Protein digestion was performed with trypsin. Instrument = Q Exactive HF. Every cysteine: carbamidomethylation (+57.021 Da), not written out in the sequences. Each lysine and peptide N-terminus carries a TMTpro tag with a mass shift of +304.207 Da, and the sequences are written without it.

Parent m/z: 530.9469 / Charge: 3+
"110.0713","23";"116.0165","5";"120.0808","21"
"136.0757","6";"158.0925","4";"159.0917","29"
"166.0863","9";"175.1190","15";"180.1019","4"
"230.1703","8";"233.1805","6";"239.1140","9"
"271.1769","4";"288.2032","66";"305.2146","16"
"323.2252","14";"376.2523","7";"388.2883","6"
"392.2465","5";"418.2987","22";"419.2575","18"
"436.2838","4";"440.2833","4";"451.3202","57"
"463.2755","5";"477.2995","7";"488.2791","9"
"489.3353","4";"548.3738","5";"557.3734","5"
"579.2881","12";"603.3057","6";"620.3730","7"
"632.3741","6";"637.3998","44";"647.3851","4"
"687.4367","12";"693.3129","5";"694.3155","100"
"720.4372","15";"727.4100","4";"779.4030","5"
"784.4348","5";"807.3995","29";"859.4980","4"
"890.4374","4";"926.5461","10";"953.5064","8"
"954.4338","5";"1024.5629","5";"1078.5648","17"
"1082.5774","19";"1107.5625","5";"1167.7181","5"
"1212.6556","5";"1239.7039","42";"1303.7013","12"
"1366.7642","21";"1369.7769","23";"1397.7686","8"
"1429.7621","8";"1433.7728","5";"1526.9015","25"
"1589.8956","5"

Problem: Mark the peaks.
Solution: 451.3202 y1 +K; 637.3998 y2 +W; 784.4348 y3 +M[+15.9949]; 419.2575 b1 +N; 579.2881 b2 +C; 694.3155 b3 +D; 807.3995 b4 +L; 954.4338 b5 +M[+15.9949]; 620.3730 y2-NH3; 720.4372 y3-CH4SO; 890.4374 b5-CH4SO; 779.4030 a4; 159.0917 Imm-W; 305.2146 tag ion

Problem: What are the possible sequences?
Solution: NCDLM[+15.9949]WK
Posterior probability: 0.99

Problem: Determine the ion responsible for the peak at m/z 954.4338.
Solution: For m/z 954.4338, the assignment is b5: the first 5 residues (NCDLM), charge 1+.